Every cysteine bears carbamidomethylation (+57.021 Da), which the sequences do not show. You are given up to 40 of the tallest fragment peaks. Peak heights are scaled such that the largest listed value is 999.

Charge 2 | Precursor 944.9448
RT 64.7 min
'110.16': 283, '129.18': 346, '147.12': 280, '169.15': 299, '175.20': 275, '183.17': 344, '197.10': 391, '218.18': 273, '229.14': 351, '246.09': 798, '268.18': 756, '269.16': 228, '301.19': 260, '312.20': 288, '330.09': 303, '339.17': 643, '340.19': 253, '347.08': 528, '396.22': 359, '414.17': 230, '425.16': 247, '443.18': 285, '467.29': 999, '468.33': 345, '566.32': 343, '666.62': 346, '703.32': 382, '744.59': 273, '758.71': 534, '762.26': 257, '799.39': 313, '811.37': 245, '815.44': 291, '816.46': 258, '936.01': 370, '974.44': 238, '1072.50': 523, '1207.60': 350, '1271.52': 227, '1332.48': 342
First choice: NMTPLPAMAEASANVDEK, highly likely, 90%
Modified residues: none
Formula: C78H129N21O29S2
Explained intensity: 31%
Bonds covered: 5 of 17
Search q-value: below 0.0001
Stretches of unproven order: N1-M2, P4-L5, P6-A11, S12-E17
Peak identities: 147.12 y1 | 762.26 y7 | 1332.48 y13 | 666.62 y13++ | 246.09 b2 | 347.08 b3 | 129.18 y1-H2O | 815.44 y8-H2O | 229.14 b2-NH3 | 330.09 b3-NH3 | 218.18 a2 | 936.01 precursor-H2O++

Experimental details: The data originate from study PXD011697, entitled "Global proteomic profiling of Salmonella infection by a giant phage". Source species: Salmonella phage SPN3US. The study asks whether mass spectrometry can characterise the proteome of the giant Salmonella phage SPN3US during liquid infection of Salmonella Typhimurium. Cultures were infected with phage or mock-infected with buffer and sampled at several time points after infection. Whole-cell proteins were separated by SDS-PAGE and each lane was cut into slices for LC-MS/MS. Digestion of the proteins employed trypsin. Data were collected on Orbitrap Fusion Lumos. MS2 resolution: low (0.5 m/z tolerance).